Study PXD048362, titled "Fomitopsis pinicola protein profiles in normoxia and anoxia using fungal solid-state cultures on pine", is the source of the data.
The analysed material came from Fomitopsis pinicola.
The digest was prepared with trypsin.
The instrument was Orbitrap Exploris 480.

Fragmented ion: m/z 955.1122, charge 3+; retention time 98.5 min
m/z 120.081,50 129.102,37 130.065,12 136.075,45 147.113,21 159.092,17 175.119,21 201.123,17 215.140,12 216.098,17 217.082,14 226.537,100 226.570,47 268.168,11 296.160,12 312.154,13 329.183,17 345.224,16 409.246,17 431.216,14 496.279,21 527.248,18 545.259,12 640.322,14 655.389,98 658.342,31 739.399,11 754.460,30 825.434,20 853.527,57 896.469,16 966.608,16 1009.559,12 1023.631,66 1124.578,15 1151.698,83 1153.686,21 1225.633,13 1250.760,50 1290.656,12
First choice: [-17.0265]-QAILSETGGGETTSC[+57.0215]YTDLASELSYVK
Chance of being right: 90%
Alternative assignments: none close
Theoretical neutral mass: 2862.3117 Da
Precursor mass error: +1.1 ppm
Intensity explained: 21%
Bonds covered: 9 of 26
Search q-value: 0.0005
Protein: cellulase (FOMPIDRAFT_100175, S8EE09)
Measured neutral mass: 2862.315 Da
Residues the ladder does not order: Q1-I3, E6-Y16, S21-V26
Assignments: y1-H2O at 129.10, Imm-Y at 136.08, y1 at 147.11, a3 at 268.17, b3 at 296.16, b4 at 409.25, b5 at 496.28, y7 at 825.43, y8 at 896.47, y9 at 1009.56, y10 at 1124.58, y11 at 1225.63